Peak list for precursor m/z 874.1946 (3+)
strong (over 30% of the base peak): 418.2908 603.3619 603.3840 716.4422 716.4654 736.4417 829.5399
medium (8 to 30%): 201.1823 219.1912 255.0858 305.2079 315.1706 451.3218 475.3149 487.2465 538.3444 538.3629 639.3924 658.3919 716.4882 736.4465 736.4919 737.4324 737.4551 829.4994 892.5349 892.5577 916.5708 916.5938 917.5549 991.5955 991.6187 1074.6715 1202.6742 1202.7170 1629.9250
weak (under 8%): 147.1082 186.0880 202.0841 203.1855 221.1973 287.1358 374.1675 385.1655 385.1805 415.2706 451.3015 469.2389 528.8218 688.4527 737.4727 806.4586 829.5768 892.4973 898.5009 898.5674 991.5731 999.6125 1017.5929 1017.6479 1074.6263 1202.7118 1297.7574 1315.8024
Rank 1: [iTRAQ8plex]-LGQLLSTGQLSNIVGVPTSK[iTRAQ8plex] - 99%
Molecular formula: C102[13C]14H202N30[15N]2O35 | Mass error: +7.6 ppm | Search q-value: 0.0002 | Measured neutral mass: 2619.562 Da | Residues the ladder does not order: T7-G8, S11-I13, G15-V16
Explained peaks: 287.14 = int. TGQ, 374.17 = int. STGQ, 418.29 = b1, 451.32 = y1, 475.31 = b2, 538.34 = y2, 603.38 = b3, 639.39 = y3, 716.47 = b4, 736.45 = y4, 829.54 = b5, 892.53 = y6, 898.57 = b6-H2O, 916.57 = b6, 991.62 = y7, 999.61 = b7-H2O, 1074.63 = b8, 1202.71 = b9, 1297.76 = b10-H2O, 1315.80 = b10, 1629.93 = b13

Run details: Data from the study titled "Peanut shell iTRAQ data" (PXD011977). The sample derives from Arachis hypogaea. Experimental condition: run type: fraction series; material: shell; extract: high-pH reversed-phase peptide fraction; itraq channels: mixed treatment conditions. Proteins were digested with trypsin. MS instrument: TripleTOF 5600.